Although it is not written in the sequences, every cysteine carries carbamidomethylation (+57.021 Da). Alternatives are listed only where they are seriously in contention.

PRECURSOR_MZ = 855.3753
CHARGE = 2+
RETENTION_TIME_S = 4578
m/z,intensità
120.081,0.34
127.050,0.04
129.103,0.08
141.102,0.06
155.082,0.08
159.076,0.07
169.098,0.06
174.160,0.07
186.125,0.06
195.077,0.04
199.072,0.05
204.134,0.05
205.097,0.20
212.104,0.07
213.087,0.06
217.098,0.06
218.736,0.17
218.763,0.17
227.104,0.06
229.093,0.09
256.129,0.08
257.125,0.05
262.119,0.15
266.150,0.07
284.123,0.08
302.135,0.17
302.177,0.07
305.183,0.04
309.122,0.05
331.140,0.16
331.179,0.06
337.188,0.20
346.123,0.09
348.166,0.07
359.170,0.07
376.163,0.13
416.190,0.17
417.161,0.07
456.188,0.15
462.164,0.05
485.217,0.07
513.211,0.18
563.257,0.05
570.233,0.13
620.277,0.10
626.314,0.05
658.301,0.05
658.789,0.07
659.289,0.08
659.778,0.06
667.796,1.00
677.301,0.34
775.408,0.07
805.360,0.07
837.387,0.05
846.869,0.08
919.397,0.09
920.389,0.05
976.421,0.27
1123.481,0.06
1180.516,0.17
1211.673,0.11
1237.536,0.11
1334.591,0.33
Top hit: FGGNPGGFGNQGGFGN[Ammonia-loss]SR
Probability correct: 0.70
Precursor neutral mass: 1708.736 Da
Peak annotations: 359.170 = y3 | 416.190 = y4 | 563.257 = y5 | 620.277 = y6 | 677.301 = y7 | 805.360 = y8 | 919.397 = y9 | 976.421 = y10 | 1123.481 = y11 | 1180.516 = y12 | 1237.536 = y13 | 1334.591 = y14 | 667.796 = y14++ | 205.097 = b2 | 262.119 = b3 | 376.163 = b4 | 659.289 = y7-H2O | 658.789 = y14-H2O++ | 456.188 = b5-NH3 | 513.211 = b6-NH3 | 570.233 = b7-NH3 | 348.166 = a4 | 846.869 = p-NH3++ | 155.082 = internal PG | 212.104 = internal NP | 229.093 = internal GGN | 120.081 = immonium F

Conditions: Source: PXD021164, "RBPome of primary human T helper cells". Sample from Homo sapiens. Experimental condition: material: CD4+ T helper cells (TH0 culture); treatment: UV crosslinking; extract: oligo-dT RNA interactome capture eluate, RNase treated. The proteins were cleaved with trypsin. The mass spectrometer used was Q Exactive HF, with HCD as the fragmentation method.